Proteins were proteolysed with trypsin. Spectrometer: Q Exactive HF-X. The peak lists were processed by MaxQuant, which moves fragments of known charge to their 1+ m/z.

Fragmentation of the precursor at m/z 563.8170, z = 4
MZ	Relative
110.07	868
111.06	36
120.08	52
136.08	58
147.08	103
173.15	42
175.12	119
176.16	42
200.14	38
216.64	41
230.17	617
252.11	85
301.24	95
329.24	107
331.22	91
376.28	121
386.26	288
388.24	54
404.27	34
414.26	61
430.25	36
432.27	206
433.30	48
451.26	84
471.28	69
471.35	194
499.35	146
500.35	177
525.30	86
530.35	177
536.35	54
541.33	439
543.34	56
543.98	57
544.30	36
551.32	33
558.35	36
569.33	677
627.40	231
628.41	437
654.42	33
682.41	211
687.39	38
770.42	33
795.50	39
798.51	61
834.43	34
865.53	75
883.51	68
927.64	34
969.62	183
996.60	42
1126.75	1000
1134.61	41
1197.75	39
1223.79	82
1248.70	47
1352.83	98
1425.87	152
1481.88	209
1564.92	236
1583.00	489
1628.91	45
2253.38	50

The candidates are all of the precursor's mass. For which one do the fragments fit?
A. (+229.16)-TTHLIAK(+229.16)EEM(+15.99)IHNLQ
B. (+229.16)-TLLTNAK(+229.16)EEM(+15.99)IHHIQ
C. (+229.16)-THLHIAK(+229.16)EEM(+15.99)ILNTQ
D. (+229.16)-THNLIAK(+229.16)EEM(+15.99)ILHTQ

It is A, (+229.16)-TTHLIAK(+229.16)EEM(+15.99)IHNLQ. Matching the b and y ions to the spectrum gives 10 for A, 2 for B, 2 for C and 2 for D.

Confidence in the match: almost certain, 99%
Fragment annotation: 110.07 = Imm-H; 147.08 = y1; 230.17 = whole tag; 331.22 = b1; 404.27 = a2; 414.26 = b2-H2O; 432.27 = b2; 541.33 = a3; 551.32 = b3-H2O; 558.35 = internal AK(+229.16)E; 569.33 = b3; 654.42 = a4; 682.41 = b4; 687.39 = internal AK(+229.16)EE; 795.50 = b5; 1223.79 = b7; 1352.83 = b8; 1481.88 = b9; 1564.92 = b10-CH4SO; 1628.91 = b10